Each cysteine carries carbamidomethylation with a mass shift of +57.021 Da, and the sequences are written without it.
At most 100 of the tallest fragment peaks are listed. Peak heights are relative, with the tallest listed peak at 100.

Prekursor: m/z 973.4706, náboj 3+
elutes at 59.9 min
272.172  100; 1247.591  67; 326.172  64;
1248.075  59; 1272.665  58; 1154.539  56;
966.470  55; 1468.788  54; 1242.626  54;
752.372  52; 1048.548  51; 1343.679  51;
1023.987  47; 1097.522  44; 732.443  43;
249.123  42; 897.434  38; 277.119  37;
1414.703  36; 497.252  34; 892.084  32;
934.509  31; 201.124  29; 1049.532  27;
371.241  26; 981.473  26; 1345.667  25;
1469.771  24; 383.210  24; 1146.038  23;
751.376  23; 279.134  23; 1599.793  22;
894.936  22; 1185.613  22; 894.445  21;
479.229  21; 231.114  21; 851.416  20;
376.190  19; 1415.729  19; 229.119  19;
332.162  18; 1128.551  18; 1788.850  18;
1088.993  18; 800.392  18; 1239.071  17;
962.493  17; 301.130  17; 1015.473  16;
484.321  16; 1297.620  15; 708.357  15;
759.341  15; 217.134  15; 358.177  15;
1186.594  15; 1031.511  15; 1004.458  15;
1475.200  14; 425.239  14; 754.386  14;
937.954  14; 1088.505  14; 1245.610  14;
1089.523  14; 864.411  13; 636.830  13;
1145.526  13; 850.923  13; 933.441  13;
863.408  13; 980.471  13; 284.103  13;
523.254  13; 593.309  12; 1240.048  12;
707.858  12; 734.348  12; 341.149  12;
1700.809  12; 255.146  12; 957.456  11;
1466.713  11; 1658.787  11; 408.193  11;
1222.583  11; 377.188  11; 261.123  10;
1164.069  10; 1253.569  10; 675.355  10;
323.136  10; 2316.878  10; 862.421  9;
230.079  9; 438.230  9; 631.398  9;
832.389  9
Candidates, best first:
1. DLPVWNFDGSSTGQATGHNSDTFLVPR [0.90]
Modified residues: none
Theoretical neutral mass: 2917.3631 Da
Precursor mass error: +9.2 ppm
Bond coverage: 22 of 26
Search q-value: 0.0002
From protein: Glutamine synthetase (LOC113520997, A0A6J1WZ44)
Position in protein: 77-103
Protein's organism: Galleria mellonella
Observed mass: 2917.390 Da
Order not shown by the fragments: D1-L2, G13-Q14, S20-D21, P26-R27
Peak labels:
- 272.172: y2+
- 1247.591: y23++
- 326.172: b3+
- 1154.539: y22++
- 966.470: y19++
- 1242.626: y11+
- 1048.548: y9+
- 1343.679: y12+
- 1023.987: y20++
- 1097.522: y21++
- 732.443: y6+
- 249.123: int. TF
- 897.434: y25+++
- 1414.703: y13+
- 497.252: int. PVWN
- 934.509: y8+
- 201.124: a2+
- 371.241: y3+
- 383.210: int. PVW
- 1146.038: y22-NH3++
- 1599.793: y15+
- 1185.613: y10+
- 894.445: y17++
- 231.114: int. TF-H2O
- 229.119: b2+
- 1088.993: y21-NH3++
- 800.392: y15++
- 1239.071: y23-NH3++
- 301.130: int. WN
- 1015.473: y20-NH3++
- 484.321: y4+
- 708.357: y13++ isotope
- 1031.511: y9-NH3+
- 425.239: b4+
- 937.954: y18++
- 1088.505: y21-H2O++
- 1145.526: y22-H2O++
- 850.923: y16++
- 593.309: y10++
- 707.858: y13++
- 1700.809: y16+
- 255.146: y2-NH3+
- 957.456: y19-H2O++
- 631.398: y5+

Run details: The biological source of the sample is Galleria mellonella. Conditions of this sample: material: saliva; time: larva; medium: beeswax. Protein cleavage by trypsin. Tandem mass spectra were obtained on Q Exactive HF.